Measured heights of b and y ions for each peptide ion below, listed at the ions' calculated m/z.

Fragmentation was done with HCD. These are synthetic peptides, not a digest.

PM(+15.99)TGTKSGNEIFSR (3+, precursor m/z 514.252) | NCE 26
175.119 5% <y1> | 245.095 34% <b2> | 262.151 6% <y2> | 326.177 6% <y5(2+)> | 346.143 5% <b3> | 388.684 5% <b8(2+)> | 409.219 32% <y3> | 445.705 3% <b9(2+)>
455.225 3% <y8(2+)> | 510.227 14% <b10(2+)> | 519.272 7% <y9(2+)> | 522.303 26% <y4> | 566.769 5% <b11(2+)> | 569.796 4% <y10(2+)> | 598.307 21% <y11(2+)> | 632.307 6% <b6>
648.831 100% <y12(2+)> | 651.346 8% <y5> | 722.348 44% <y13(2+)> | 822.410 8% <y7> | 909.442 11% <y8>

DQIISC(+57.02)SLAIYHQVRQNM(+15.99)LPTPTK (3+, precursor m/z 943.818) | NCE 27
147.113 3% <y1> | 244.093 100% <b2> | 345.213 5% <y3> | 357.177 67% <b3> | 470.261 13% <b4> | 543.314 9% <y5> | 557.293 8% <b5> | 783.414 7% <y13(2+)>
804.356 3% <b7> | 864.946 14% <y14(2+)> | 921.488 9% <y15(2+)> | 956.989 17% <b16(2+)> | 957.007 17% <y16(2+)> | 1013.549 9% <y17(2+)> | 1057.065 20% <y18(2+)> | 1137.080 25% <y19(2+)>
1180.596 81% <y20(2+)> | 1237.138 53% <y21(2+)> | 1293.680 19% <y22(2+)>

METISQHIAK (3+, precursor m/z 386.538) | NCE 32
147.113 23% <y1> | 218.150 30% <y2> | 234.650 4% <y4(2+)> | 261.090 21% <b2> | 331.234 19% <y3> | 342.195 11% <y6(2+)> | 362.138 4% <b3> | 398.737 5% <y7(2+)>
449.261 1% <y8(2+)> | 468.293 29% <y4> | 596.352 8% <y5> | 683.383 100% <y6> | 796.468 15% <y7> | 897.515 1% <y8>

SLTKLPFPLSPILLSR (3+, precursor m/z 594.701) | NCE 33
175.119 24% <y1> | 201.123 29% <b2> | 320.705 6% <b6(2+)> | 349.732 32% <y6(2+)> | 375.235 13% <y3> | 393.248 9% <y7(2+)> | 442.766 16% <b8(2+)> | 488.319 33% <y4>
498.316 9% <y9(2+)> | 543.350 13% <b5> | 601.403 15% <y5> | 640.403 7% <b6> | 698.456 100% <y6> | 785.488 81% <y7> | 787.471 76% <b7> | 898.572 18% <y8>
995.625 16% <y9> | 1084.640 7% <b10> | 1239.746 7% <y11>